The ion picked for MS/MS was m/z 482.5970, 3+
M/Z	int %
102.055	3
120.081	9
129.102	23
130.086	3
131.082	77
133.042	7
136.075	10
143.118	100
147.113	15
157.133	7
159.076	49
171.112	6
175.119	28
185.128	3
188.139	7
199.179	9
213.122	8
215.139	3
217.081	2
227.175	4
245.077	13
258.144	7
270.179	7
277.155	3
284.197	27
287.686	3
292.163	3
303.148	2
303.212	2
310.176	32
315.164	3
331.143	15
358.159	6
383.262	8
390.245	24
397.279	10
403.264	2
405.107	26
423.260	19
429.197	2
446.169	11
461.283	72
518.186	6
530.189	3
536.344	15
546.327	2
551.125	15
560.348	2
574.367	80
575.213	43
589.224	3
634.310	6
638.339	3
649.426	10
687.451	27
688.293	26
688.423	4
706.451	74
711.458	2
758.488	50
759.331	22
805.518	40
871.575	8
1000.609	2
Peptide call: [+57.0215]-IC[+57.0215]DEIAIIASKR (probable, 90%)
Modifications: carbamidomethylation on the N-terminus and carbamidomethylation on C2; Chemical formula: C61H108N18O20S; Backbone bonds with an ion: 11 of 11; Order taken from the database: none
Marked peaks:
| m/z | ion |
|---|---|
| 175.12 | y1+ |
| 303.21 | y2+ |
| 390.25 | y3+ |
| 461.28 | y4+ |
| 574.37 | y5+ |
| 287.69 | y5++ |
| 687.45 | y6+ |
| 758.49 | y7+ |
| 871.58 | y8+ |
| 1000.61 | y9+ |
| 638.34 | y11++ |
| 171.11 | b1+ |
| 331.14 | b2+ |
| 446.17 | b3+ |
| 575.21 | b4+ |
| 688.29 | b5+ |
| 759.33 | b6+ |
| 143.12 | a1+ |
| 303.15 | a2+ |
| 131.08 | int. AS-CO |
| 157.13 | int. IA-CO |
| 159.08 | int. AS |
| 185.13 | int. IA |
| 199.18 | int. II-CO |
| 217.08 | int. DE-CO |
| 227.18 | int. II |
| 245.08 | int. DE |
| 358.16 | int. DEI |
| 405.11 | int. C[+57.0215]DE |
| 429.20 | int. DEIA |
| 102.06 | E immonium |
| 133.04 | C(cam) immonium |

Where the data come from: organism=Verticillium dahliae JR2. The sample: strain: JR2; material: mycelium; medium: simulated xylem medium; time: 2 days; extract: GFP pull-down eluate. Proteolysis was carried out with trypsin. MS instrument: Q Exactive HF. The peak lists were processed by MaxQuant, which moves fragments of known charge to their 1+ m/z.